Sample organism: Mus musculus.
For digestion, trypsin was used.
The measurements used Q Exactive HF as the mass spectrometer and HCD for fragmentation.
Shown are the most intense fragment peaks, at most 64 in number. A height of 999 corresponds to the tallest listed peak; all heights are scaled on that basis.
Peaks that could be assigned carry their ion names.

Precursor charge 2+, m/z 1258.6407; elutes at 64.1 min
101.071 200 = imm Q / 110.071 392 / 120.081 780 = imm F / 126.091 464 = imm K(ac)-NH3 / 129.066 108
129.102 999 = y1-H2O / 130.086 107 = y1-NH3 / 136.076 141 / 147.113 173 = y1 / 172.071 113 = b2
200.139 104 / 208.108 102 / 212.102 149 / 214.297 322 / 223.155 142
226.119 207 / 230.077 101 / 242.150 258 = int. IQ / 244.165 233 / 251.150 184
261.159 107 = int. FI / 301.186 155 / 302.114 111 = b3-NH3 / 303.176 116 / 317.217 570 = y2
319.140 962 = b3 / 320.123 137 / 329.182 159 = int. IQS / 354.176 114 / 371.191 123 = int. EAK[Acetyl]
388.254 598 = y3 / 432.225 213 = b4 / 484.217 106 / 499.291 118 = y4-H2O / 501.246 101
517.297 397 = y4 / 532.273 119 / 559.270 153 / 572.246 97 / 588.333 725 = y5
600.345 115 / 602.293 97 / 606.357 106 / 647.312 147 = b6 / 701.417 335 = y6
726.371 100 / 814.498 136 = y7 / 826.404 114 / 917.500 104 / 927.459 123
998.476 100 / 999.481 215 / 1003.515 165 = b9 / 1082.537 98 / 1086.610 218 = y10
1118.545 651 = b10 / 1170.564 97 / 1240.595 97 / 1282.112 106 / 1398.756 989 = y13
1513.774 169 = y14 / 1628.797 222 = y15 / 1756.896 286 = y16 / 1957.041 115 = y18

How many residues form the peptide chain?
23 amino acid residues.

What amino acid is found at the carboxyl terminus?
Lysine (K).

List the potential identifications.
NGFIQSLKDDPSQSANLLAEAK[Acetyl]K
Estimated probability: 0.90

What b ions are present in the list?
b2, b3, b4, b6, b9 and b10.

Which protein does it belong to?
Immunoglobulin G-binding protein A (spa, P38507, Staphylococcus aureus), residues 181 to 203.